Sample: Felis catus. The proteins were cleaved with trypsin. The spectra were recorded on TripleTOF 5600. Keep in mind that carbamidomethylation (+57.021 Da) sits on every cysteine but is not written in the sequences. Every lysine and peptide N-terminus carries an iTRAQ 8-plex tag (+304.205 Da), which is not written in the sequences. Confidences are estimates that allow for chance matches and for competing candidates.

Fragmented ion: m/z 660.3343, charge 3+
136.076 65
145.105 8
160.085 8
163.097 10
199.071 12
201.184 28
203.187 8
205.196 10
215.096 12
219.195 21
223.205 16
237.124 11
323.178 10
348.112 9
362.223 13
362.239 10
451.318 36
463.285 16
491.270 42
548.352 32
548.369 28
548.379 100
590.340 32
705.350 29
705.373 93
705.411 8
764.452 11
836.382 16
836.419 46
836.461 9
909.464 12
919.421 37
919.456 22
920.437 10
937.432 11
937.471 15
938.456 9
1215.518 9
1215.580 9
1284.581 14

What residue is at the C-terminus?
That is lysine (K).

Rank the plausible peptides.
- GEVDMTYDSEPK (0.99)

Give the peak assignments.
ion	m/z
y(1)	451.318
y(2)	548.369
y(4)	764.452
b(1)	362.239
b(2)	491.270
b(3)	590.340
b(4)	705.373
b(5)	836.419
b(6)	937.471
b(6)-H2O	919.456
b(9)-H2O	1284.581
a(2)	463.285
a(6)	909.464
imm(Y)	136.076